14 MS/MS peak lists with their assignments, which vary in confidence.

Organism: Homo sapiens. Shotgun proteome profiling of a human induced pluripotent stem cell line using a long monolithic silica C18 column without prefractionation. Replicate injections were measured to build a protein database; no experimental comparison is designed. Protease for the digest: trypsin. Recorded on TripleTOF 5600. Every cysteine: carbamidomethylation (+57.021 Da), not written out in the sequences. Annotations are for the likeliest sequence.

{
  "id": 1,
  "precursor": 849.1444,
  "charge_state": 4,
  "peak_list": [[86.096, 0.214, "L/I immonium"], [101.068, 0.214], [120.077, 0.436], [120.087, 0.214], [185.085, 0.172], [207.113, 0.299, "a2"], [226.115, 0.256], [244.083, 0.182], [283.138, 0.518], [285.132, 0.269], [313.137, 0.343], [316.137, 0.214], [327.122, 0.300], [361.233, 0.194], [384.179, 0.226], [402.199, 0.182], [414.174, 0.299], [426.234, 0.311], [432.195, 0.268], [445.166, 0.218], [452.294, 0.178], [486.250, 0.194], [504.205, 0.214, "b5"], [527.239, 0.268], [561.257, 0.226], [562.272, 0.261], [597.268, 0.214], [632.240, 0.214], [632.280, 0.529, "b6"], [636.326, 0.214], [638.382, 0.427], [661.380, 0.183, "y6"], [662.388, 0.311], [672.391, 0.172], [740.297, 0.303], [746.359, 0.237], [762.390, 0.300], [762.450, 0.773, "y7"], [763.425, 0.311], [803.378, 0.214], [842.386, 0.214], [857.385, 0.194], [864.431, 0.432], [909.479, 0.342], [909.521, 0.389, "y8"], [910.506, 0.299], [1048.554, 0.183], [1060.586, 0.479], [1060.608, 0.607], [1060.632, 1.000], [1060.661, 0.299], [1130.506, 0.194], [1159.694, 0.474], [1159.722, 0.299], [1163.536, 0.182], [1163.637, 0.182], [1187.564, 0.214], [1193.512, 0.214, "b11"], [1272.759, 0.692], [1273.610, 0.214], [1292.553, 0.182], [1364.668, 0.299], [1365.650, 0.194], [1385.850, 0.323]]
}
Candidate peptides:
- FSDPGQPMSFVLEFHFEPNDYFTNSVLTK (60%)
Neutral mass: 3392.548 Da

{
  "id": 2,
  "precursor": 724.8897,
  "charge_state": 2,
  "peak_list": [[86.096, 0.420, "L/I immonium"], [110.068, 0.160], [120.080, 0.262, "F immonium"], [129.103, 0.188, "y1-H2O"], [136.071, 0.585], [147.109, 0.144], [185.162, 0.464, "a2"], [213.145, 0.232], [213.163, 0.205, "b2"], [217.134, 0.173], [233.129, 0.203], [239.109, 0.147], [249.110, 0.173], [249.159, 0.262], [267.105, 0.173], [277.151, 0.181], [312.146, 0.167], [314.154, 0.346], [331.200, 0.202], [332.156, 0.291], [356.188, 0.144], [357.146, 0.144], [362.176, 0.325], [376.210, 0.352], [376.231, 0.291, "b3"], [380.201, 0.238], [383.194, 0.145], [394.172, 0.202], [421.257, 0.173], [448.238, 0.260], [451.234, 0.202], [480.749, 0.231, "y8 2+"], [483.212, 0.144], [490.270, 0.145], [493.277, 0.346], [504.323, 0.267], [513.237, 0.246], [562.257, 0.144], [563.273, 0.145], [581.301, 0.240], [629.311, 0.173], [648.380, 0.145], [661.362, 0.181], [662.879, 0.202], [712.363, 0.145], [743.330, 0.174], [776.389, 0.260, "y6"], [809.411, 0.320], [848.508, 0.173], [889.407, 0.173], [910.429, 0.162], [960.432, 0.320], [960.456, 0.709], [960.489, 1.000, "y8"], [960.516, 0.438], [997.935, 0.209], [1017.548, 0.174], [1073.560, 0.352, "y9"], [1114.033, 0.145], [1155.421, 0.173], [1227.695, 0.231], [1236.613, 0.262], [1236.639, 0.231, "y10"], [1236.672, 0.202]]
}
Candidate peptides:
- VLYLPSFFTYAK (90%)
Neutral mass: 1447.765 Da

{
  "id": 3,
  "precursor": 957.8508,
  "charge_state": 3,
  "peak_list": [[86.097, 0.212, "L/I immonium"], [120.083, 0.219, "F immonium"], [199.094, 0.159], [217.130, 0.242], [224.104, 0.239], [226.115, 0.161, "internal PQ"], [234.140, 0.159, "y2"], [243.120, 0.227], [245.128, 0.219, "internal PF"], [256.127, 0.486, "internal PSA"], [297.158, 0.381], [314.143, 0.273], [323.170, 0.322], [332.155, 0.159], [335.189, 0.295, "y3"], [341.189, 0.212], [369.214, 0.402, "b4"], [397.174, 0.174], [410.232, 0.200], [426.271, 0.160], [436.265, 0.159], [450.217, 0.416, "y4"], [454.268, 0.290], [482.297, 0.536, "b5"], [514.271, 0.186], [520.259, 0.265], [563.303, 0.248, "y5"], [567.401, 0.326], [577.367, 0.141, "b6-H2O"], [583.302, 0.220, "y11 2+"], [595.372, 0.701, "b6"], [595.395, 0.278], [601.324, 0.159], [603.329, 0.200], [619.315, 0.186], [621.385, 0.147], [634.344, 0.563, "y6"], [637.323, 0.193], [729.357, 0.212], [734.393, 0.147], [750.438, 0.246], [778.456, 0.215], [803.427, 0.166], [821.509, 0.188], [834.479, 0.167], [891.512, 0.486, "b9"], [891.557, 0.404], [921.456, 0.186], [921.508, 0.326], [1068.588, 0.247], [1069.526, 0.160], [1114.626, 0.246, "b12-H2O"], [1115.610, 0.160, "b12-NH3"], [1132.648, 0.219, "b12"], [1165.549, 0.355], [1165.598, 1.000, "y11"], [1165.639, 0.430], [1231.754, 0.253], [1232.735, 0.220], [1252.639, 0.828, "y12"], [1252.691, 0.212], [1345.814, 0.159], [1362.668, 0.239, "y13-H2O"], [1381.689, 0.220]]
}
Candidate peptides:
- LPSALLPQAPGSVLFQSPFSTVALDTSK (90%)
Neutral mass: 2870.531 Da

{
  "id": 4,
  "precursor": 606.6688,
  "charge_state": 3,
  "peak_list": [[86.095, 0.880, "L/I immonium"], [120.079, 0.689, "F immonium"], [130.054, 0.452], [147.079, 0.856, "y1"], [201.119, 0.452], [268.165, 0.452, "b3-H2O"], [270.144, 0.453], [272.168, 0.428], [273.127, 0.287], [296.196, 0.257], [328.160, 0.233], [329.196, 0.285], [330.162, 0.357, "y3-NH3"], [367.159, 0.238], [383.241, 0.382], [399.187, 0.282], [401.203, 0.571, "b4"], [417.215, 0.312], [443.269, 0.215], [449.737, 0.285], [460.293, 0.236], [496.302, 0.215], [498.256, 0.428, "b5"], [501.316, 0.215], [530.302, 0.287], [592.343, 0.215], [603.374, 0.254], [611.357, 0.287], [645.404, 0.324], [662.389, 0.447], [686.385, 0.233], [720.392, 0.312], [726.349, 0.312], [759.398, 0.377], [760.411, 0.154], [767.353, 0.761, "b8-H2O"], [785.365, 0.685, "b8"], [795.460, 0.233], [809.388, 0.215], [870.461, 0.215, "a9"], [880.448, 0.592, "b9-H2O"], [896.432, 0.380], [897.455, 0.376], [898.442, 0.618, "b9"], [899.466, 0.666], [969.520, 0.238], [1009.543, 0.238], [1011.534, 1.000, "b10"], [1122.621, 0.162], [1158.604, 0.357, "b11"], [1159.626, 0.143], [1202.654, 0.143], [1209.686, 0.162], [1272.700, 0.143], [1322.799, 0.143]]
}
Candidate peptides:
- ATLDPETGLLFLSLSLQ (90%)
Neutral mass: 1816.985 Da

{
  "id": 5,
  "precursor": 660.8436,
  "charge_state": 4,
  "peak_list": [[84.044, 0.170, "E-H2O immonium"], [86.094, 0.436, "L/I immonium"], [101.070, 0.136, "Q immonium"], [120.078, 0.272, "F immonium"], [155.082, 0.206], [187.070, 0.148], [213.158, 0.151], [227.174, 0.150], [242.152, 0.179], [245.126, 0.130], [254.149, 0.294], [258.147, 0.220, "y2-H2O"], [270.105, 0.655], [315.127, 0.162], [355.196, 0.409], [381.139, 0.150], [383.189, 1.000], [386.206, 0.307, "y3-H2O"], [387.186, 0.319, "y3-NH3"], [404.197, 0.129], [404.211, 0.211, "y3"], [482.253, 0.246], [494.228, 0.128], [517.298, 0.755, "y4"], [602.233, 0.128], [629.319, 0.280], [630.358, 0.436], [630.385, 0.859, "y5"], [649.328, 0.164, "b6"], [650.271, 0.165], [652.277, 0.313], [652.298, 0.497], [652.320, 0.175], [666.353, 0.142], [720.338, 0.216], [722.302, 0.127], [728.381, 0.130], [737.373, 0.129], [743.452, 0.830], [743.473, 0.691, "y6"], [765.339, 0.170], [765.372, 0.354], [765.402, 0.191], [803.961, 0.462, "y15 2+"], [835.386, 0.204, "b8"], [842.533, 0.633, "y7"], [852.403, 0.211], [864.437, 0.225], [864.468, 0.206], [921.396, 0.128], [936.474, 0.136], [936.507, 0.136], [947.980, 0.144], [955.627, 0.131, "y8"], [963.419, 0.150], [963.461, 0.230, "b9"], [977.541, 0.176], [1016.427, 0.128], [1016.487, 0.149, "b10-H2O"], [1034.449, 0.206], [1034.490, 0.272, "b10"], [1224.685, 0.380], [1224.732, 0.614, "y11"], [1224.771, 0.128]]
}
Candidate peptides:
- ITFTGEADQAPGVEPGDIVLLLQEK (90%)
Neutral mass: 2639.345 Da

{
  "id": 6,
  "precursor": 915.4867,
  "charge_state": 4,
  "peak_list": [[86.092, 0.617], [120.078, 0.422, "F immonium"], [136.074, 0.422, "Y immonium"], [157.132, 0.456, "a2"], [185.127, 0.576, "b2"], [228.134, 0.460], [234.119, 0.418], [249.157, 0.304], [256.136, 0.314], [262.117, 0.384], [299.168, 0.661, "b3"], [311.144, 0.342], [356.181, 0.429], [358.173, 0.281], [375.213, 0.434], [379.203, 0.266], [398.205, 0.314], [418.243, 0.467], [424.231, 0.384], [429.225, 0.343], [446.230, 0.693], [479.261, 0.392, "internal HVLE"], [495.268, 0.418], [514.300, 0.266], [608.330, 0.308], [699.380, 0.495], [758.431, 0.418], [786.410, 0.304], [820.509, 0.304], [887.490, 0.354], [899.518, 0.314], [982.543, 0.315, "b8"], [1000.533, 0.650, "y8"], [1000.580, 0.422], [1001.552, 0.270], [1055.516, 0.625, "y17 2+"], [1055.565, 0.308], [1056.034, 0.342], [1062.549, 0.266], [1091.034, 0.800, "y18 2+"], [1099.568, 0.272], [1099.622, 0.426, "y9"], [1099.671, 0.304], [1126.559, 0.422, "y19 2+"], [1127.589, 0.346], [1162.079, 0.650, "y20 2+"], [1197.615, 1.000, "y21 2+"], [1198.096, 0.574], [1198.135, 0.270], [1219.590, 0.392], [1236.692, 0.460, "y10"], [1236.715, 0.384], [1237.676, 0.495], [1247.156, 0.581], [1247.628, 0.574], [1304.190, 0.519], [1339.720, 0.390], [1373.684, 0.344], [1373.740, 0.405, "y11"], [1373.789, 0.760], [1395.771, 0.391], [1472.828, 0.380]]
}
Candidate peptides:
- ALNFLFYLALVAAAAFSGWCVHHVLEEVQQVR (90%)
Neutral mass: 3657.918 Da

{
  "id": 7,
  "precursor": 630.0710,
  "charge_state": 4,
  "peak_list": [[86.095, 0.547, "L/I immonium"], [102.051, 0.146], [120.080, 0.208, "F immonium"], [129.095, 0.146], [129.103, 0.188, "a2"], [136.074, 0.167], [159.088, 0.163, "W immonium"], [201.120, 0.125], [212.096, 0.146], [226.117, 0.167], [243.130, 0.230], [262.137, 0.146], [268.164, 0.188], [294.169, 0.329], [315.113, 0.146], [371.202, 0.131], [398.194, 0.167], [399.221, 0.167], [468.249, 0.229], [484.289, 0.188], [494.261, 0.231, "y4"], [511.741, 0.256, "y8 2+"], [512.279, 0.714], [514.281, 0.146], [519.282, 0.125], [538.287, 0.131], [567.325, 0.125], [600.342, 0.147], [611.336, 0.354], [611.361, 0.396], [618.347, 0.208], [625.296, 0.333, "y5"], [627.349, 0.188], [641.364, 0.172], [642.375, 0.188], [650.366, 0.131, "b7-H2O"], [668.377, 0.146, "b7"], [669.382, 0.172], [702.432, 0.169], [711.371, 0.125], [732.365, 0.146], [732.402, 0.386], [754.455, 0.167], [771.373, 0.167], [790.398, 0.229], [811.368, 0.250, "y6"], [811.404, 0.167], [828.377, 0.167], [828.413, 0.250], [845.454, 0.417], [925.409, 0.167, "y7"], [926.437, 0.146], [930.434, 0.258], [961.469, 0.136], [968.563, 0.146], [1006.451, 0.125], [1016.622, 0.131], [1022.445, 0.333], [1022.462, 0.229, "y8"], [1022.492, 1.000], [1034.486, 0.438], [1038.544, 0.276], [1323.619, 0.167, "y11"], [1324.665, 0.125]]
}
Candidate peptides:
- GVPGPFLVCGPLSTLPNWMAEFK (90%)
Neutral mass: 2516.255 Da

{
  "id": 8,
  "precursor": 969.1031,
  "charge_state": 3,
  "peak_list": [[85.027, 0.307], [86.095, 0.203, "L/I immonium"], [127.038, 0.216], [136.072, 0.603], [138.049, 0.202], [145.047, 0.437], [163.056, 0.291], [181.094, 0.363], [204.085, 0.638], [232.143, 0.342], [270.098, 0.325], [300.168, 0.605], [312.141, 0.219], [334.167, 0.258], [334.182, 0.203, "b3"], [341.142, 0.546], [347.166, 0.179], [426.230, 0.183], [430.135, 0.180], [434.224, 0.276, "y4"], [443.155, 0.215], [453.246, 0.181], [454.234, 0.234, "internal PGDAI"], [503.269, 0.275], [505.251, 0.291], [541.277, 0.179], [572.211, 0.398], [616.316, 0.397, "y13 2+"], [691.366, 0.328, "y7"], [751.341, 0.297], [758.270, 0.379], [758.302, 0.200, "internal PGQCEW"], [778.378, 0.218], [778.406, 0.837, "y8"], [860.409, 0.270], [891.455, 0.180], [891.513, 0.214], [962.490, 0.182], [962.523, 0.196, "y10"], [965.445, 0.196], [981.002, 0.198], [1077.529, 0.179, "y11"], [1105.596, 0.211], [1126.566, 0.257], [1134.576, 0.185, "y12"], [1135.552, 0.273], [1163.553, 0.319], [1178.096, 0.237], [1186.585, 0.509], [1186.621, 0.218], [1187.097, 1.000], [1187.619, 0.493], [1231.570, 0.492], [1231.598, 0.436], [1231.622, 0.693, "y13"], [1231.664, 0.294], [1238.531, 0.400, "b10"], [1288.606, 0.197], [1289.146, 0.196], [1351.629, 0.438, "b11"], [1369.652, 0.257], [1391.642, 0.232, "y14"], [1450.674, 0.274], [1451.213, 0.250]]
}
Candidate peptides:
- LGYFPGQCEWIYCPGDAISSVAASEK (90%)
Neutral mass: 2904.287 Da

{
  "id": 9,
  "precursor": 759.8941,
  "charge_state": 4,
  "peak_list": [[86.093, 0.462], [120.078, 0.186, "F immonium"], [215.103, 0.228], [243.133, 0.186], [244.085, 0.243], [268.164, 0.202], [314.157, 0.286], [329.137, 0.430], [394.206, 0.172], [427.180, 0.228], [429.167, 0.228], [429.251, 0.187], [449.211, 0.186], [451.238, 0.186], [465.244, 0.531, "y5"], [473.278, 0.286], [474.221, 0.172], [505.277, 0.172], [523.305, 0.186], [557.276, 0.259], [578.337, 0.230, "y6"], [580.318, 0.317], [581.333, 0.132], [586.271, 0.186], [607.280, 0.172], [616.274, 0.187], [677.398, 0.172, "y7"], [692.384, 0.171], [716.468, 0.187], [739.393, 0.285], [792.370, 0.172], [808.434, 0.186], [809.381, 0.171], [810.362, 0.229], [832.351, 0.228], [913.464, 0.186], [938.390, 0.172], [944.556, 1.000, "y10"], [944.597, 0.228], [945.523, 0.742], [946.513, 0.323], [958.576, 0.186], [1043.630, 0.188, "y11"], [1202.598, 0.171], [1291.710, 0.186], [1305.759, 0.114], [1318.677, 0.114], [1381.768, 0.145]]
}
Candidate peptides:
- STSASAEAAPDGPALEEAAGPLVPGLVLGGFGK (60%)
Neutral mass: 3035.547 Da

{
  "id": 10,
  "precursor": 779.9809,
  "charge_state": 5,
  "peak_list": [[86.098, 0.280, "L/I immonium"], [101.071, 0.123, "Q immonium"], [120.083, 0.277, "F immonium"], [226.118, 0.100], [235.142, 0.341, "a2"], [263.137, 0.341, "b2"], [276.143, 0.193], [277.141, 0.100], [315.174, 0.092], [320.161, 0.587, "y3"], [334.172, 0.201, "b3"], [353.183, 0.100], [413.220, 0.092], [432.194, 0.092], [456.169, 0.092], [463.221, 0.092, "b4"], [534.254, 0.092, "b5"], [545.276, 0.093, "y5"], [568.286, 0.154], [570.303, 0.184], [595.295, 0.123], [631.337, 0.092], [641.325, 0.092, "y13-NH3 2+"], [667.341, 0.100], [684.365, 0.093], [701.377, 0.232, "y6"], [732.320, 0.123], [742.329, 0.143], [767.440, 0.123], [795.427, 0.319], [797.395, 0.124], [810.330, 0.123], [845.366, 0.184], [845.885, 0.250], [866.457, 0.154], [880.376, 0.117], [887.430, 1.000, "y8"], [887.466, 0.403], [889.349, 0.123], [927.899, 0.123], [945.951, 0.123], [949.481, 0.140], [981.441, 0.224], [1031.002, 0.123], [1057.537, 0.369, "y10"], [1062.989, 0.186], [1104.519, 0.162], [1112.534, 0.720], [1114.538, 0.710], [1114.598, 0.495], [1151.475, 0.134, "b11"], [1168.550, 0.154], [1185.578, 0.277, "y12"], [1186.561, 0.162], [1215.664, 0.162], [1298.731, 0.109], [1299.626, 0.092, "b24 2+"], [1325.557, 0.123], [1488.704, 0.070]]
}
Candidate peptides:
- VYAEADSQESADHLAHEVSLAVFQLAGGIGERPQPGF (90%)
Neutral mass: 3894.868 Da

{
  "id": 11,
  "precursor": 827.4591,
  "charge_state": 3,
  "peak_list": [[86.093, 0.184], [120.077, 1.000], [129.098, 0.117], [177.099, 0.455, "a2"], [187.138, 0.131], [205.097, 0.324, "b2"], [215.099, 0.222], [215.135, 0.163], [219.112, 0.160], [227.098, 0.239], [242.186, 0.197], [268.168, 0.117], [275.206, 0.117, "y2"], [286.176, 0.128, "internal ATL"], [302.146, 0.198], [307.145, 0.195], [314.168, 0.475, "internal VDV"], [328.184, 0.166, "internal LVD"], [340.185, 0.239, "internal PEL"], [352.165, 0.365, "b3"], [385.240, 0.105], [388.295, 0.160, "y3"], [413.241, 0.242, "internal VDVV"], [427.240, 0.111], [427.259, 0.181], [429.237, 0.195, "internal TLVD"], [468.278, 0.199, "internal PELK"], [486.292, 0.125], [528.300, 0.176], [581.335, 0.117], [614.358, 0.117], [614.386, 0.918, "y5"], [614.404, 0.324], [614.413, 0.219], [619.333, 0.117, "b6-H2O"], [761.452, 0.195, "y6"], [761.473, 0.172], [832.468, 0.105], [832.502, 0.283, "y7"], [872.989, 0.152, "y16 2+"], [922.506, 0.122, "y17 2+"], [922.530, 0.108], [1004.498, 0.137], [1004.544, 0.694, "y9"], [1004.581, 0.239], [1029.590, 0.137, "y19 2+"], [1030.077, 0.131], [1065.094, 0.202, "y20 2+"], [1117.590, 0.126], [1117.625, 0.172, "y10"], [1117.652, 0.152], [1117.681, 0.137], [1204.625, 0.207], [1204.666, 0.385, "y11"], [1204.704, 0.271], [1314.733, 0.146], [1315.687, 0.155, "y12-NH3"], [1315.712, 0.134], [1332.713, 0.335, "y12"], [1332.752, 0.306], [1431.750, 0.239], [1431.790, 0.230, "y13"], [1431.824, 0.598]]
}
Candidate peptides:
- GFFATLVDVVVQSLGDAFPELKK (99%)
Neutral mass: 2479.355 Da

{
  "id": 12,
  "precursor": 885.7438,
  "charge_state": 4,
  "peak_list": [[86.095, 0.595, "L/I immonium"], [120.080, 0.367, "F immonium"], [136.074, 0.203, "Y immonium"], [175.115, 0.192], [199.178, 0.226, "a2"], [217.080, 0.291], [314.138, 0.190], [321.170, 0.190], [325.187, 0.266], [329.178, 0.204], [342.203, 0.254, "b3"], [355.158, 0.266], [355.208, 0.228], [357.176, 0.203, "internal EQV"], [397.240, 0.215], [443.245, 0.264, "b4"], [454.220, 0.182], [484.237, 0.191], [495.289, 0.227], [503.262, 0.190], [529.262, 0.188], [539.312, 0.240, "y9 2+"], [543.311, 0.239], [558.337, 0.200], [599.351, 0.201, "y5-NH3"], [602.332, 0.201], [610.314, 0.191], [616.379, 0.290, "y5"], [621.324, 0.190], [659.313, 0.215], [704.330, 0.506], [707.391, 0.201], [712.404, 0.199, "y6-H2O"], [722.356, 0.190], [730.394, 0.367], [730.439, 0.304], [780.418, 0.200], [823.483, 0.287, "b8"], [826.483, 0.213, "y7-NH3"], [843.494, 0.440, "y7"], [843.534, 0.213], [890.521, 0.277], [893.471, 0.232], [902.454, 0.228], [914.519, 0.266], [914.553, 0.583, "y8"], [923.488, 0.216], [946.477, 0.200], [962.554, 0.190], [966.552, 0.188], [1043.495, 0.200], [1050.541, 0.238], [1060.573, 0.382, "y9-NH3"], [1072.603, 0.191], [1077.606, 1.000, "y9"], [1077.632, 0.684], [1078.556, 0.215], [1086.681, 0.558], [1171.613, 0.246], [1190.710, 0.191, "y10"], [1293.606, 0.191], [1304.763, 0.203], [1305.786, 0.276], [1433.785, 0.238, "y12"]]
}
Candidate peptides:
- IIDTPGLLKPEQVSALFGNIENIYALNSQLLR (90%)
Neutral mass: 3538.946 Da

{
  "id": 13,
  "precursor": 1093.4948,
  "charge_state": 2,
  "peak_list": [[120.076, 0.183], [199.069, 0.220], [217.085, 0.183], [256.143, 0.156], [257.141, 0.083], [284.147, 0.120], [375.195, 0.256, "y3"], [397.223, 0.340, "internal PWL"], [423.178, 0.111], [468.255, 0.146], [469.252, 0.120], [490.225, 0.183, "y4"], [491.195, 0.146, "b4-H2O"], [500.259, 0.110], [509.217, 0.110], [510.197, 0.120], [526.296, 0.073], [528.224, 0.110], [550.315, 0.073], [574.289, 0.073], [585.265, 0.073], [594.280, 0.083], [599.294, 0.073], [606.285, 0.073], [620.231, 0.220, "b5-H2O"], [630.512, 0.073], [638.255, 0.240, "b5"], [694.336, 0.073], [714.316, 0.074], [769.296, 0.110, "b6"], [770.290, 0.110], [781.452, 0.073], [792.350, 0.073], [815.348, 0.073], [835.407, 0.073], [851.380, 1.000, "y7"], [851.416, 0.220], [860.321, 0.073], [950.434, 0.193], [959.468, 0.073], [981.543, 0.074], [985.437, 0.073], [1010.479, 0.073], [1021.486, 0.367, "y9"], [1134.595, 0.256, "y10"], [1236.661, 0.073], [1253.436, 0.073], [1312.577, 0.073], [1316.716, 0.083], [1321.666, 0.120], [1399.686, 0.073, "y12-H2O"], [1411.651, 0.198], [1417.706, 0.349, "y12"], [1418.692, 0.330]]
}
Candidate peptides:
- (pyro)-QYFSEMPWLAVPYTDEAR (90%)
Neutral mass: 2184.975 Da

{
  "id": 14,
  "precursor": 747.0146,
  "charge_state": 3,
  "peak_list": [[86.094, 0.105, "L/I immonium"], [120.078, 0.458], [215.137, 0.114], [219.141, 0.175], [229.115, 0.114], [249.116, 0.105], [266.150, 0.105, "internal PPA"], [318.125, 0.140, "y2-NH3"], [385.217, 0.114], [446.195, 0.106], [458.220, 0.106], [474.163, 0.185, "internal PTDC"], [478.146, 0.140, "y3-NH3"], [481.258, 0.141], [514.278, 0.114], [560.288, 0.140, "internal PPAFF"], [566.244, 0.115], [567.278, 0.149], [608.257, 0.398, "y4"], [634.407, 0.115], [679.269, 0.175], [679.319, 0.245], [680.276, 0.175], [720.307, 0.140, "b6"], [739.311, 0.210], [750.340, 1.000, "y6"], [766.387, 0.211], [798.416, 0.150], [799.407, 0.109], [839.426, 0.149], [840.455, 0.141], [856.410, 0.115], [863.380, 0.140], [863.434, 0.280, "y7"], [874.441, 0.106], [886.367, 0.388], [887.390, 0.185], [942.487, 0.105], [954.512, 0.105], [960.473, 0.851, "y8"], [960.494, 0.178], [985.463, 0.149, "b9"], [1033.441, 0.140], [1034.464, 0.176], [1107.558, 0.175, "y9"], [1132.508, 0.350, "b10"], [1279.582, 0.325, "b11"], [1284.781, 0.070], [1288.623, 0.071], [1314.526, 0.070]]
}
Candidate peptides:
- FVPTDCPPAFFPLAAICCR (90%)
Neutral mass: 2238.022 Da